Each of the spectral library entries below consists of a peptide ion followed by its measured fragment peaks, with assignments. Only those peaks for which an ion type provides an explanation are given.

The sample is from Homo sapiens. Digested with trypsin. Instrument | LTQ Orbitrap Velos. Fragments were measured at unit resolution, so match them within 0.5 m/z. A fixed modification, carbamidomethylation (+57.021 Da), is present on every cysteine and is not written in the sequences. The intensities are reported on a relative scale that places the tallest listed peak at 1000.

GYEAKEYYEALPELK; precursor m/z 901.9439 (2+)
260.3 : 57 <y2>
349.9 : 63 <b3>
421.2 : 124 <b4>
486.3 : 1000 <y4>
487.3 : 98 <y4+i>
548.9 : 66 <b5>
599.4 : 211 <y5>
660.3 : 206 <b6-18>
670.4 : 180 <y6>
678.2 : 214 <b6>
691.9 : 69 <y11^2>
727.6 : 451 <y12^2>
791.9 : 112 <y13^2>
799.3 : 192 <y7>
841.3 : 122 <b7>
842.5 : 64 <b7+i>
873.4 : 101 <y14^2>
962.4 : 323 <y8>
963.4 : 115 <y8+i>
1004.3 : 106 <b8>
1115.4 : 63 <b9-18>
1125.5 : 448 <y9>
1126.4 : 273 <y9+i>
1133.4 : 122 <b9>
1204.4 : 242 <b10>
1205.3 : 122 <b10+i>
1254.4 : 694 <y10>
1255.5 : 406 <y10+i>
1289.4 : 66 <a11>
1299.5 : 95 <b11-18>
1300.4 : 132 <b11-17>
1317.4 : 902 <b11>
1318.5 : 717 <b11+i>
1543.5 : 131 <b13>
1544.4 : 82 <b13+i>
Confidence: near certain